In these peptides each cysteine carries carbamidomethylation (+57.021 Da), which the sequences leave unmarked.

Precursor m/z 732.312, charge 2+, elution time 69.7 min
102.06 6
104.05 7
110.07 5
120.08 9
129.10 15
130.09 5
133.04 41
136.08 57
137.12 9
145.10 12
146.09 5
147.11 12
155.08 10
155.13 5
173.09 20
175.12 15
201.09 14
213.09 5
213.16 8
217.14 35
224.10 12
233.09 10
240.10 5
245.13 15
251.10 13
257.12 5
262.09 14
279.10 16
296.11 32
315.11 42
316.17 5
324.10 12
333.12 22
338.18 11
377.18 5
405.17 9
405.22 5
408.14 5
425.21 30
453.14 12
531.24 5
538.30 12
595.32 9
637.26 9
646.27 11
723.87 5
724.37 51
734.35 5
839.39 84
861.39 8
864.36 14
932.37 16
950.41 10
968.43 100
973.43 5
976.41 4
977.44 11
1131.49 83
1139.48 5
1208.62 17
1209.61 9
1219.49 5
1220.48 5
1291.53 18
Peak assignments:
- 175.12: y1
- 338.18: y2
- 425.21: y3
- 538.30: y4
- 595.32: y5
- 724.37: y6
- 839.39: y7
- 968.43: y8
- 1131.49: y9
- 1291.53: y10
- 646.27: y10^2+
- 173.09: b2
- 333.12: b3
- 950.41: y8-18
- 637.26: y10-18^2+
- 155.08: b2-18
- 315.11: b3-18
- 145.10: a2
- 233.09: SY-18 internal
- 251.10: SY internal
- 262.09: TC internal
- 296.11: CY-28 internal
- 324.10: CY internal
- 408.14: YED internal
- 453.14: CYE internal
- 102.06: Imm-E
- 133.04: Imm-C(cam)
- 136.08: Imm-Y
Proposed sequence: ATCYEDQ(deam)GISYR
Estimated probability: 99%
Modified residues: deamidation on Q7; Bond coverage: 10 of 11; Taxon: Homo sapiens

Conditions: The analysed material came from Homo sapiens. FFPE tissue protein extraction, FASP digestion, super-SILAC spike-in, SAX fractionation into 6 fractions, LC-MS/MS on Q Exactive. Experimental condition: material: FFPE prostate tissue; extract: whole cell protein extract; method: super-SILAC spike-in, SAX fractionation, Q Exactive. Proteins were subjected to digestion with trypsin. Fragmentation by HCD.